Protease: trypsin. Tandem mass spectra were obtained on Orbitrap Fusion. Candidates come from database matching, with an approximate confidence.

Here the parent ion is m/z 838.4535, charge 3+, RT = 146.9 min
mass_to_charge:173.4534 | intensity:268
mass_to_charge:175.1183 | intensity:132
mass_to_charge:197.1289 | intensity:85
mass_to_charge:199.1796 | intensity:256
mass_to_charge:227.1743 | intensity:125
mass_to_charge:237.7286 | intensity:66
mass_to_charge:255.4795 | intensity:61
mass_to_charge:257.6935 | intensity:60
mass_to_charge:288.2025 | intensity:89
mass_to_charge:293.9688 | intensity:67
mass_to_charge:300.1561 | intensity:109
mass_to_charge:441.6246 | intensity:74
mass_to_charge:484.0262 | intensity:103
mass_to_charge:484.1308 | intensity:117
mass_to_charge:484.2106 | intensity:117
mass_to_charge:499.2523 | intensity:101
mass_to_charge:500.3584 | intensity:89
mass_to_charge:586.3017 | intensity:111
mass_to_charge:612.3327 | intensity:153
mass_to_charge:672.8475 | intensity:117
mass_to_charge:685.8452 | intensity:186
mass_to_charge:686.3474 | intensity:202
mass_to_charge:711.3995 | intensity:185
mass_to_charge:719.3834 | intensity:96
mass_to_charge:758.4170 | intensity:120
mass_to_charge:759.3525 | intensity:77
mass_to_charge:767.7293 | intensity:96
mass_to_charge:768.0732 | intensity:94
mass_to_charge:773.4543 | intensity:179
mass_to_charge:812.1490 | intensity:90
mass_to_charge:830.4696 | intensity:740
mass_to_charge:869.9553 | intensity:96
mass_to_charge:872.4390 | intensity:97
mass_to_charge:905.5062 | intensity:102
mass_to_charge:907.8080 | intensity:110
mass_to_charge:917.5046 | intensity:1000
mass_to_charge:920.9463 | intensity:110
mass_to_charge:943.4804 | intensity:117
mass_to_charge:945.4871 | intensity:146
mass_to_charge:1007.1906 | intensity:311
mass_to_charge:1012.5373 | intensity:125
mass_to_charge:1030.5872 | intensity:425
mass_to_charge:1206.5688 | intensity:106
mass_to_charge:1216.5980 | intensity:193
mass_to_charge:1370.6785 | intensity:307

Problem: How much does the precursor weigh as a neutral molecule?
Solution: 2512.339 Da, i.e. (m/z − 1.00728) × 3.

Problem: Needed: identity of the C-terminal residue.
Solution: That is arginine (R).

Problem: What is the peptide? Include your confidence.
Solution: DAIQALVKDTDAEIISGGTDVLIR [very high]

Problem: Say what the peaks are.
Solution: 175.1183 [y1], 288.2025 [y2], 500.3584 [y4], 773.4543 [y7], 830.4696 [y8], 917.5046 [y9], 1030.5872 [y10], 300.1561 [b3], 499.2523 [b5], 612.3327 [b6], 711.3995 [b7], 1370.6785 [b13], 685.8452 [b13 2+], 199.1796 [int. II-CO], 227.1743 [int. II], 686.3474 [b13 2+ M+1]

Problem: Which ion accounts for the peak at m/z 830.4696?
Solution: m/z 830.4696 corresponds to y8, i.e. the last 8 residues (GGTDVLIR), charge 1+.

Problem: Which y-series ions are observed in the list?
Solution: y1, y2, y4, y7, y8, y9 and y10.

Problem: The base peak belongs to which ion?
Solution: m/z 917.5046 is due to y9, that is, the last 9 residues (SGGTDVLIR), charge 1+.

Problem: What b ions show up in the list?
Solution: b3, b5, b6, b7 and b13.